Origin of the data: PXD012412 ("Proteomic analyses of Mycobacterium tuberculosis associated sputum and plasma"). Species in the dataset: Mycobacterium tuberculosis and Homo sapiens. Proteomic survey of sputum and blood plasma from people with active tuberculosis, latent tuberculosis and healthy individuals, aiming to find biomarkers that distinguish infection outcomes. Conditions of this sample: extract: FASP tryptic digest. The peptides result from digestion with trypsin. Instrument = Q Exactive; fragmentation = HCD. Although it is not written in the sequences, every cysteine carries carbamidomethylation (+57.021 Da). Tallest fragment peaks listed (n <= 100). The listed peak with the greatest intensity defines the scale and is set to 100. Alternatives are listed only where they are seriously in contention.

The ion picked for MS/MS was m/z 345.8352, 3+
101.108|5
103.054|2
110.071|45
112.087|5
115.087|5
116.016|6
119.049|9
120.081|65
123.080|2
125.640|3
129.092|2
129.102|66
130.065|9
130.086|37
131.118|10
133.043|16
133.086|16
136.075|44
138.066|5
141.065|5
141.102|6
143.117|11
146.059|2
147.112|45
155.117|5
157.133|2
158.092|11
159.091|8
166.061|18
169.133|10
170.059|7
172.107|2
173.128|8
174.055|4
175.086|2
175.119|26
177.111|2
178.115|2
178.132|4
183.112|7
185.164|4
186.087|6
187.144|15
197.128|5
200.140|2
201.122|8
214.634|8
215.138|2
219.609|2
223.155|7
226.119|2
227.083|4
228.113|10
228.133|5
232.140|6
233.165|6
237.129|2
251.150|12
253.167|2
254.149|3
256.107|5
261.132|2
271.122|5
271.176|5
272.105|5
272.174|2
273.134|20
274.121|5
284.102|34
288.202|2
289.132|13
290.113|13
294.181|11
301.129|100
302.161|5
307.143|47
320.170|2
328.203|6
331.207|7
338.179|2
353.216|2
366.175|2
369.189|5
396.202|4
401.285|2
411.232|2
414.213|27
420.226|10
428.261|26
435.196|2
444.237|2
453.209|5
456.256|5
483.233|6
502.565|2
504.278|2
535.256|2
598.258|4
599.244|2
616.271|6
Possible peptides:
  YHLSDLCK | very strong
Calculated monoisotopic mass: 1034.4855 Da
Error: -1.7 ppm
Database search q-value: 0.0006
Source protein: Immunoglobulin J chain (JCHAIN, P01591)
Position in protein: 85-92
Organism: Homo sapiens
Measured neutral mass: 1034.484 Da
Assignments: 301.13 b2; 129.10 y1-H2O; 307.14 y2; 147.11 y1; 110.07 Imm-H; 136.08 Imm-Y; 130.09 y1-NH3; 414.21 b3; 273.13 a2; 133.04 Imm-C(cam); 289.13 y2-H2O; 290.11 y2-NH3; 420.23 y3; 483.23 b4-H2O; 616.27 b5; 453.21 int(HLSD); 101.11 Imm-K; 396.20 b3-H2O; 598.26 b5-H2O; 338.18 int(HLS); 320.17 int(HLS-H2O); 535.26 y4